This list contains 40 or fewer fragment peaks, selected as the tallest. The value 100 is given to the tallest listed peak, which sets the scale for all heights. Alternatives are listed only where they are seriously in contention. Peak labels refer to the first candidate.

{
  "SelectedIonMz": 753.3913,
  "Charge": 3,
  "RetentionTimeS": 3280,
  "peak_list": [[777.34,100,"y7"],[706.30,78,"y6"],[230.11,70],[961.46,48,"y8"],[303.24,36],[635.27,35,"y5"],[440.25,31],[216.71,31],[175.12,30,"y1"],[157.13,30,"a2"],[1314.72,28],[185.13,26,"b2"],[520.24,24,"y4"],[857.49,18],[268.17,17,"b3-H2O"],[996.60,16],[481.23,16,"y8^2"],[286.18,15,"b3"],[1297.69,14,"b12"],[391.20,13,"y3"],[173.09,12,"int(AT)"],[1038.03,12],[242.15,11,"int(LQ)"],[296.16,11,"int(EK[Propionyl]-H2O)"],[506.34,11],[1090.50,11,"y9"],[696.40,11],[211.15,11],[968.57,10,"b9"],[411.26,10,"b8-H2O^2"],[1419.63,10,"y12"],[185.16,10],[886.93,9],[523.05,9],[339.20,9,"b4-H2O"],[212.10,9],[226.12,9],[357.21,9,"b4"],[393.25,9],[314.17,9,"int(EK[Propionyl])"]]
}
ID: LATALQKLEEAEK[Propionyl]AADESER
How sure: highly likely
Other possibilities: -
Modifications: propionylation on K13; Elemental formula: C95H160N26O37; Mass error: +3.7 ppm; Matched intensity: 62%; Backbone bonds with an ion: 13 of 19; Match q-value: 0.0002; Measured neutral mass: 2257.152 Da; Order taken from the database: L1-A2, L5-L8, E10-A11, S18-E19

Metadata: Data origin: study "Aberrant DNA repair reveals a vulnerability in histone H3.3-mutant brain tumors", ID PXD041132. The origin of the sample is Homo sapiens. The sample: run type: blank. Proteolytic enzyme: trypsin. Note that the data were acquired on Q Exactive HF with HCD fragmentation.